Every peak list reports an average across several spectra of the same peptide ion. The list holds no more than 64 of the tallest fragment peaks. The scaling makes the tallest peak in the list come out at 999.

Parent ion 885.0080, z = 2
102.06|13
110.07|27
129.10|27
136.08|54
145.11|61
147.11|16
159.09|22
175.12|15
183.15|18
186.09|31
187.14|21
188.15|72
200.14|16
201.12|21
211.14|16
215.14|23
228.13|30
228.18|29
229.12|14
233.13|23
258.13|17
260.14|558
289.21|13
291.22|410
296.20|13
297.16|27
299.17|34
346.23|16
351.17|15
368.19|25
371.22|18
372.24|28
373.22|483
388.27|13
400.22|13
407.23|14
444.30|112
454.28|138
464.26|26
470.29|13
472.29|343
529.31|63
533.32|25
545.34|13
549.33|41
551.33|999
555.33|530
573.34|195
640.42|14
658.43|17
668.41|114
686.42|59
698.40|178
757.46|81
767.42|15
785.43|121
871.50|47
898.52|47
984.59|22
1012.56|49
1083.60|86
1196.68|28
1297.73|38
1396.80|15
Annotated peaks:
291.22: y(1)+
454.28: y(2)+
551.33: y(3)+
698.40: y(4)+
785.43: y(5)+
898.52: y(6)+
1012.56: y(7)+
1083.60: y(8)+
1196.68: y(9)+
1297.73: y(10)+
1396.80: y(11)+
260.14: b(1)+
373.22: b(2)+
472.29: b(3)+
573.34: b(4)+
686.42: b(5)+
757.46: b(6)+
871.50: b(7)+
984.59: b(8)+
533.32: y(3)-H2O+
767.42: y(5)-H2O+
555.33: b(4)-H2O+
668.41: b(5)-H2O+
444.30: a(3)+
545.34: a(4)+
658.43: a(5)+
186.09: internal AN
187.14: internal TI-CO
200.14: internal NL-CO
201.12: internal VT
215.14: internal TI
228.13: internal NL
299.17: internal IAN
400.22: internal TIAN
136.08: imm(Y)
145.11: tag ion
Sequences that fit: {"(+144.10)-DIVTIANLSFPYK(+144.10)": "very strong, 99%"}
Calculated monoisotopic mass: 1768.0015 Da; Share of listed intensity explained: 89%; Bond coverage: 12 of 12; Source protein: Plasmepsin I (PMI, Q7KQM4); Residues: 212-224; Taxon: Plasmodium falciparum

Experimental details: Source organism: Plasmodium falciparum. Fragmentation: HCD.